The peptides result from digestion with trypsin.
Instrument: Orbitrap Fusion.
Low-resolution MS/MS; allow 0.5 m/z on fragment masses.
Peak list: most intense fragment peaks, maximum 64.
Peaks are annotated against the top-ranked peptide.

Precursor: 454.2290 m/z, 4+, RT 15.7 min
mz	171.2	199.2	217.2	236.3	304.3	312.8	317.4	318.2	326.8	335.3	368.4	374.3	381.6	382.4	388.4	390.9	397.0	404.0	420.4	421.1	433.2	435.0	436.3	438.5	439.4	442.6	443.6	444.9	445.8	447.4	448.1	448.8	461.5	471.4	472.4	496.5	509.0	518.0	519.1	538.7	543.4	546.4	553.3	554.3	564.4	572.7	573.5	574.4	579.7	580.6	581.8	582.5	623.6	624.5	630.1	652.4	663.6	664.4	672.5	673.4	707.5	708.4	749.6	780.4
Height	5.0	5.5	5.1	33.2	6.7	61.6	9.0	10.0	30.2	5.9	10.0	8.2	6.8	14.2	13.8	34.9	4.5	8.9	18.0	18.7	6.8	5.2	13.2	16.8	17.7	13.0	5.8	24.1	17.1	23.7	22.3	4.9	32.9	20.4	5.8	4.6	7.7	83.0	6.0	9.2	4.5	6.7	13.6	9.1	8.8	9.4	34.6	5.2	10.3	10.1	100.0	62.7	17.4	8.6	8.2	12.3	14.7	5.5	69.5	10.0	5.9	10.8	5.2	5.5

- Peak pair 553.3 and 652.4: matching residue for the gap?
  The step is 99.1; valine (V) has residue mass 99.1 and matches it.

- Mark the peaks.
  317.4 -> y(3) +AAR; 374.3 -> y(4) +G; 471.4 -> y(5) +P; 236.3 -> y(5)²⁺; 461.5 -> y(9)²⁺; 518.0 -> y(10)²⁺ +L; 581.8 -> y(11)²⁺ +Q; 553.3 -> b(5); 652.4 -> b(6) +V; 326.8 -> b(6)²⁺; 780.4 -> b(7) +Q; 390.9 -> b(7)²⁺; 447.4 -> b(8)²⁺ +L; 572.7 -> b(10)²⁺ +LH; 672.5 -> b(12)²⁺ +AE; 749.6 -> b(14)²⁺ +PG; 663.6 -> b(12)-H2O²⁺; 472.4 -> y(5) M+1

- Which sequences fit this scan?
  DGHQDVQLLHAEPGAAR
Est. probability: 0.99
Competing matches: none in contention